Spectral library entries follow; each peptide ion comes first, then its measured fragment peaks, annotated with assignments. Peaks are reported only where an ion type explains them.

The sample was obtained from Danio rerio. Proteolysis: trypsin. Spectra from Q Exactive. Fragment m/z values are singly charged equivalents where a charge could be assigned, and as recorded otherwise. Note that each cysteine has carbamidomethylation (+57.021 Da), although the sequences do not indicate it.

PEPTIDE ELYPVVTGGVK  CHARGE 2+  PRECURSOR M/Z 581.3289
102.055 4 a1+
129.102 14 y1-H2O+
130.086 8 y1-NH3+
136.076 75 imm(Y)
141.065 3 int. TG-H2O
147.113 13 y1+
159.076 3 int. TG
169.133 19 int. PV-CO
173.128 10 int. VT-CO
183.113 2 int. VT-H2O
197.128 19 int. PV
201.123 10 int. VT
215.139 42 a2+
216.098 19 int. TGG
225.123 6 b2-H2O+
243.134 28 b2+
296.197 5 int. PVV
315.166 3 int. VTGG
360.226 5 y4+
460.265 2 y9++
461.271 15 y5+
511.286 2 int. PVVTGG
560.339 23 y6+
659.406 10 y7+
756.461 100 y8+
919.527 9 y9+
Assignment confidence: 99%

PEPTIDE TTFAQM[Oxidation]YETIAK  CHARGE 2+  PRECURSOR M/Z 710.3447
101.071 10 imm(Q)
102.055 2 imm(E)
120.081 100 imm(F)
129.102 15 y1-H2O+
130.086 35 y1-NH3+
136.076 11 imm(Y)
147.113 19 y1+
175.107 32 a2+
185.092 29 b2-H2O+
187.144 2 int. TI-CO
191.118 10 int. FA-CO
200.103 6 int. AQ
200.139 4 y2-H2O+
201.123 5 y2-NH3+
203.102 30 b2+
215.139 3 int. TI
218.150 28 y2+
219.113 10 int. FA
221.129 10 int. TF-CO
249.123 5 int. TF
276.102 2 int. QM[Oxidation]
311.106 2 int. M[Oxidation]Y
320.162 2 int. TFA
331.234 7 y3+
332.160 32 b3-H2O+
347.136 2 int. AQM[Oxidation]
347.172 5 int. FAQ
350.171 5 b3+
403.199 2 b4-H2O+
421.207 5 b4+
432.281 16 y4+
440.149 3 int. M[Oxidation]YE
491.239 8 y8-H2O++
491.734 5 y8-NH3++
494.206 2 int. FAQM[Oxidation]
500.244 3 y8++
541.193 3 int. M[Oxidation]YET
561.325 9 y5+
568.203 2 int. QM[Oxidation]YE
577.294 2 y10-CH4SO++
609.297 3 y10++
609.793 4 y10++ isotope
701.338 1 prec-H2O++
724.387 23 y6+
807.423 11 y7-CH4SO+
871.417 24 y7+
935.483 10 y8-CH4SO+
982.450 17 y8-NH3+
999.483 17 y8+
1006.519 21 y9-CH4SO+
1070.518 31 y9+
1153.593 9 y10-CH4SO+
1217.595 10 y10+
Assignment confidence: 99%